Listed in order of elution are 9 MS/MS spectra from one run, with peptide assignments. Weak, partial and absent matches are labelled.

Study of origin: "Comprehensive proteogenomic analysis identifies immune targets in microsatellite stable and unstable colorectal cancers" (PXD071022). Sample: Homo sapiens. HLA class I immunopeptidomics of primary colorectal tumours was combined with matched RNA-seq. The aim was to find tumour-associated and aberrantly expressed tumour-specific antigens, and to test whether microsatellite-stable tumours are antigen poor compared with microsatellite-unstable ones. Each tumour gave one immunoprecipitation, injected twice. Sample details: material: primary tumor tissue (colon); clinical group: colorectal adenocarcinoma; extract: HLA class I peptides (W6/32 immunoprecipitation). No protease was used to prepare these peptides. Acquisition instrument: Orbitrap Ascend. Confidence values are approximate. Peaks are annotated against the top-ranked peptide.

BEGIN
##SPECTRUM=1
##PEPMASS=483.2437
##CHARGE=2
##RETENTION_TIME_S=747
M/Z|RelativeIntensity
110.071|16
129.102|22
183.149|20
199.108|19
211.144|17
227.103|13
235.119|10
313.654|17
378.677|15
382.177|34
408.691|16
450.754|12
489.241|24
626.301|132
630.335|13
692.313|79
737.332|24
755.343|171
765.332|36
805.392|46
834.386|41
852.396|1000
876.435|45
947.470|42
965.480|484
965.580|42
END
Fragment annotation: y5 (489.241), y6 (626.301), y6++ (313.654), y7 (755.343), y8 (852.396), b2 (211.144), b7 (805.392), b8 (876.435), y7-H2O (737.332), y8-H2O (834.386), a2 (183.149), parent (965.480), int PE-CO (199.108), int PE (227.103), int PEHRGD (692.313), imm H (110.071)
Interpretation: LPEHRGDAA
Conf.: confident
Other contenders: none close
Cleavages seen: 6 of 8

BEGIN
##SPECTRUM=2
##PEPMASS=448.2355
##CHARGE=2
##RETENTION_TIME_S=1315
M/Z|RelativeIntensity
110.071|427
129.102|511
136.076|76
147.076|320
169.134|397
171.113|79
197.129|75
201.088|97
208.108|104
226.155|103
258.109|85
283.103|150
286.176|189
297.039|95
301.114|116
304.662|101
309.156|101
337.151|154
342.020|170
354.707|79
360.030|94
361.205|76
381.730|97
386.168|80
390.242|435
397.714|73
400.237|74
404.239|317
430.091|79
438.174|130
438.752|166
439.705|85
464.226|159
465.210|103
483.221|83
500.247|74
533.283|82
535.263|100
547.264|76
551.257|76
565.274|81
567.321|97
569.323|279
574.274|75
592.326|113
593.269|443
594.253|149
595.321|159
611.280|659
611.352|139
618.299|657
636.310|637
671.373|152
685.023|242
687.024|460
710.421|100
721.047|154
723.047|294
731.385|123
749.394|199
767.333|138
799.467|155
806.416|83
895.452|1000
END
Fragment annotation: y2 (147.076), y8++ (397.714), b4 (464.226), b5 (565.274), b6 (636.310), b7 (749.394), b8 (806.416), b3-H2O (309.156), b5-H2O (547.264), b6-H2O (618.299), b7-H2O (731.385), a2 (171.113), int TAI (286.176), int PQHTA (535.263), imm H (110.071)
Interpretation: TPQHTAIGA
Conf.: confident
Other contenders: none close
Cleavages seen: 6 of 8

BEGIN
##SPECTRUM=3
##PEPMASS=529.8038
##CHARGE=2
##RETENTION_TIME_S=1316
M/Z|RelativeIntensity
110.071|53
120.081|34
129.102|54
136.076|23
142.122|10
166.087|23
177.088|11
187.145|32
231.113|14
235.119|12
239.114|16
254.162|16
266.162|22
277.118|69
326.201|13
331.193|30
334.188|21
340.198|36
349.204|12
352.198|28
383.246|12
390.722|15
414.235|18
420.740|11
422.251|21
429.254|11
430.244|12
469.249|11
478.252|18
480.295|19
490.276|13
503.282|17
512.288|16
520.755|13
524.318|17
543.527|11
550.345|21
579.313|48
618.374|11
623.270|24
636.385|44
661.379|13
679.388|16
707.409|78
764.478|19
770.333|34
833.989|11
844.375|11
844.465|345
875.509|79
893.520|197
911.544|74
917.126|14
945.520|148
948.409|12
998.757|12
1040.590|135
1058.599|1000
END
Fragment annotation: y1 (166.087), y5 (579.313), y6 (707.409), y7 (844.465), y8 (945.520), b3 (352.198), b4 (480.295), b6 (636.385), b7 (764.478), b8 (893.520), y2-H2O (277.118), b3-H2O (334.188), b6-H2O (618.374), b8-H2O (875.509), a2 (187.145), parent (1058.599), int TH (239.114), int HK (266.162), int GVKE (414.235), int HKGV (422.251), imm H (110.071), imm F (120.081)
Interpretation: LTHKGVKEF
Conf.: confident
Other contenders: none close
Cleavages seen: 7 of 8

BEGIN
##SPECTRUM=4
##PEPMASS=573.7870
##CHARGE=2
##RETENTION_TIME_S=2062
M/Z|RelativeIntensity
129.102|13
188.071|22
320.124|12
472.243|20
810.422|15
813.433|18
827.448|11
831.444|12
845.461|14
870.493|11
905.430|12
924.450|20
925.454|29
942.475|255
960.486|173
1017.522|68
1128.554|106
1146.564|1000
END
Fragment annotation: y2 (320.124), y8 (1017.522), b7 (827.448), b8 (942.475), b7-NH3 (810.422), b8-H2O (924.450), b8-NH3 (925.454), parent (1146.564)
Interpretation: ESRRVAQDW
Conf.: fairly confident
Other contenders: none close
Cleavages seen: 3 of 8

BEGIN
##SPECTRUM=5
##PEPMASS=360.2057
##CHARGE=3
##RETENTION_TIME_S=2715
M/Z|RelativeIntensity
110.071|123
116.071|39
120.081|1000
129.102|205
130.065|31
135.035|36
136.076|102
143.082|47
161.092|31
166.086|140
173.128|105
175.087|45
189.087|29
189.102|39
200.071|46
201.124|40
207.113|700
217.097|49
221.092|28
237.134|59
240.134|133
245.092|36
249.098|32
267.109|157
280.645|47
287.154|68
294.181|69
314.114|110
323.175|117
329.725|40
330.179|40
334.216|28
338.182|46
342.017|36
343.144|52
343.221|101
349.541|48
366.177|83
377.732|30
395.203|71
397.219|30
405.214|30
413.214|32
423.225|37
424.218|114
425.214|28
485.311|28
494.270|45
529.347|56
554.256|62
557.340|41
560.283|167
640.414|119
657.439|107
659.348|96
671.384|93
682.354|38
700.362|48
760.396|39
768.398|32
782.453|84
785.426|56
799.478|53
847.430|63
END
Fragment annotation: y1 (166.086), b4 (485.311), b6++ (343.221), b7 (799.478), b6-H2O++ (334.216), b7-NH3 (782.453), imm F (120.081)
Interpretation: KSLRSLNNF
Conf.: fairly confident
Other contenders: none close
Cleavages seen: 4 of 8
Another precursor seems to contribute: SFSTVHEKF [z=3] - y2 (294.181), y3 (423.225), y4 (560.283), y5 (659.348), y6 (760.396), y7 (847.430)

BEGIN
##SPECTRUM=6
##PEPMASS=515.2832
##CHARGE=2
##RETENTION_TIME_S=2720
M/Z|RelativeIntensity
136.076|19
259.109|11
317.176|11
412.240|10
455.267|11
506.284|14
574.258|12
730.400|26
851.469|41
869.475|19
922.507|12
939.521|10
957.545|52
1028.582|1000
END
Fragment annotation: b8 (869.475), b8-H2O (851.469), b9-H2O (922.507), parent-H2O++ (506.284)
Interpretation: SPKQILDSAA
Conf.: tentative
Other contenders: none close

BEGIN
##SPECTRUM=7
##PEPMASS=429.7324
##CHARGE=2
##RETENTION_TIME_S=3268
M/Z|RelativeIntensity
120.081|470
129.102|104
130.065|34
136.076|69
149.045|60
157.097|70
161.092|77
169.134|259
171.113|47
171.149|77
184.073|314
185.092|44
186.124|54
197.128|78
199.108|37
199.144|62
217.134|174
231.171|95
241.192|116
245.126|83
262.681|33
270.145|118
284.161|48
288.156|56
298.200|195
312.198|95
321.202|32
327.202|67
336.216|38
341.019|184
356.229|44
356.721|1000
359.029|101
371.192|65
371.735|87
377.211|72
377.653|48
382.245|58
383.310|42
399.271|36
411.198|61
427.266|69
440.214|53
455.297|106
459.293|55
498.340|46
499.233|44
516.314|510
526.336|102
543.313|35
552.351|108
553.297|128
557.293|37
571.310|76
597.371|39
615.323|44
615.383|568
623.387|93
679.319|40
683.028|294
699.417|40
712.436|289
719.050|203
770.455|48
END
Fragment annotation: y3 (288.156), b2 (185.092), b3 (284.161), b4 (371.192), b6 (571.310), y3-H2O (270.145), y6-H2O (557.293), b5-H2O (440.214), b6-H2O (553.297), a2 (157.097), a6 (543.313)
Interpretation: SPVSSLPTA
Conf.: fairly confident
Other contenders: none close
Cleavages seen: 4 of 8
Another precursor seems to contribute: FPVGKGLAA [z=2] - y2 (161.092), b2 (245.126), y5 (459.293), y6 (516.314), y7 (615.383), b7 (699.417), y8 (712.436), b8 (770.455)

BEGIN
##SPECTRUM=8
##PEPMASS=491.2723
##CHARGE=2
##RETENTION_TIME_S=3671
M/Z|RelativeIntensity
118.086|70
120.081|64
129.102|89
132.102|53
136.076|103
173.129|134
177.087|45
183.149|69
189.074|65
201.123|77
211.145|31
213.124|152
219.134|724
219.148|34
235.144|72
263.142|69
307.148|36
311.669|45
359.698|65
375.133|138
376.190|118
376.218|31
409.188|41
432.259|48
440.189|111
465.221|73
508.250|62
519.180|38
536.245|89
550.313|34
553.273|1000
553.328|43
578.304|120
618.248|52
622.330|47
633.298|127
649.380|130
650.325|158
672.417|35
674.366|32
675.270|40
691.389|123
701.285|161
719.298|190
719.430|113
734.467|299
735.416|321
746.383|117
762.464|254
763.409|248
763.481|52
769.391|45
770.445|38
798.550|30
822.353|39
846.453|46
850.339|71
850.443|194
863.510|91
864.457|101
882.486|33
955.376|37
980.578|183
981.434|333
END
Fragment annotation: y1 (118.086), y2 (219.134), b2 (211.145), b5 (553.273), b6 (650.325), b7 (763.409), b8 (864.457), y2-H2O (201.123), y8-H2O (850.443), b5-NH3 (536.245), b6-NH3 (633.298), b7-NH3 (746.383), b8-H2O (846.453), a2 (183.149), a6 (622.330), a7 (735.416), int PNNN (440.189)
Interpretation: IPNNNPITV
Conf.: confident
Other contenders: none close
Cleavages seen: 5 of 8

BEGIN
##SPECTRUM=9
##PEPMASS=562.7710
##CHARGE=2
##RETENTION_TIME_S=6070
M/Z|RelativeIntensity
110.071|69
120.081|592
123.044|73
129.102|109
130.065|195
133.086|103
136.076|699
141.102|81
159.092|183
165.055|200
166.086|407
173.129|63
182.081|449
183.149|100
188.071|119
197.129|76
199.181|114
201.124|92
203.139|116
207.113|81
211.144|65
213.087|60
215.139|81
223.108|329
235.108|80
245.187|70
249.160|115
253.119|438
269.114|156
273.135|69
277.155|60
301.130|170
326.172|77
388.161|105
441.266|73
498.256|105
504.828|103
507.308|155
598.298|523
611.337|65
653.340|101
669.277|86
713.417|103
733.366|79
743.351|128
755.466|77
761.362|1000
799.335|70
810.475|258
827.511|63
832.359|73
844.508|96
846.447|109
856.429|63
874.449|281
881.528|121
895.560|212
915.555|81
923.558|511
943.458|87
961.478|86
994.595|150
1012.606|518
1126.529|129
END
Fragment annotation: y1 (182.081), y2 (269.114), y5 (598.298), y8 (961.478), b6 (743.351), b7 (856.429), b8 (943.458), imm Y (136.076)
Interpretation: YYLSICLSY
Conf.: confident
Other contenders: none close
Cleavages seen: 5 of 8
Another precursor seems to contribute: LPASEIAKLLA [z=2] - y2 (203.139), b2 (211.144), b5 (498.256), b6 (611.337), b8 (810.475), y9 (915.555), b9 (923.558), y10 (1012.606)